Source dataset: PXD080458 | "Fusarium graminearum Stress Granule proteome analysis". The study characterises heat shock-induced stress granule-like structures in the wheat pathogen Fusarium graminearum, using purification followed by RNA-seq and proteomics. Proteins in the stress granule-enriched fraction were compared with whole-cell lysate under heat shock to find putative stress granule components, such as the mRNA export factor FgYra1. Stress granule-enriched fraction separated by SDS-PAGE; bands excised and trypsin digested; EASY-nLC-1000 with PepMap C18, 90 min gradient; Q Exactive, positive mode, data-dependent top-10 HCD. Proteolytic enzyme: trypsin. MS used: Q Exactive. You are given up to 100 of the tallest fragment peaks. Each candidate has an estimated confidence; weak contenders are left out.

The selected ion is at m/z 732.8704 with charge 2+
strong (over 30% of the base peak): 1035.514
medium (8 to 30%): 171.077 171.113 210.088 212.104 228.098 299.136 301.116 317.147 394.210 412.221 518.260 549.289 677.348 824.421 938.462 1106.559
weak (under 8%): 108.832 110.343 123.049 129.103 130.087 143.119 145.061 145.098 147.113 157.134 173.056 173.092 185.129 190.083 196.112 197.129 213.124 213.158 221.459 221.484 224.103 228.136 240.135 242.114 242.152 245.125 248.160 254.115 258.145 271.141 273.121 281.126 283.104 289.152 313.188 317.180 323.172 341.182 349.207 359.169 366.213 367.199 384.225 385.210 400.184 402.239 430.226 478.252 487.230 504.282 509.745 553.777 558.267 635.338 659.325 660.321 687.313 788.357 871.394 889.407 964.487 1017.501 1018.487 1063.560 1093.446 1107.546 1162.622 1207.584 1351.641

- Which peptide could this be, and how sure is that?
  LGSTAPNFQAETTK - very strong

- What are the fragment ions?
  147.113 → y(1)
248.160 → y(2)
349.207 → y(3)
478.252 → y(4)
549.289 → y(5)
677.348 → y(6)
824.421 → y(7)
938.462 → y(8)
1035.514 → y(9)
518.260 → y(9)++
1106.559 → y(10)
553.777 → y(10)++
1207.584 → y(11)
1351.641 → y(13)
171.113 → b(2)
258.145 → b(3)
430.226 → b(5)
129.103 → y(1)-H2O
130.087 → y(1)-NH3
660.321 → y(6)-NH3
1017.501 → y(9)-H2O
1018.487 → y(9)-NH3
509.745 → y(9)-NH3++
240.135 → b(3)-H2O
341.182 → b(4)-H2O
412.221 → b(5)-H2O
143.119 → a(2)
145.061 → int(GS)
145.098 → int(TA-CO)
173.092 → int(TA)
212.104 → int(PN)
317.147 → int(GSTA)
487.230 → int(PNFQ)
558.267 → int(PNFQA)
687.313 → int(PNFQAE)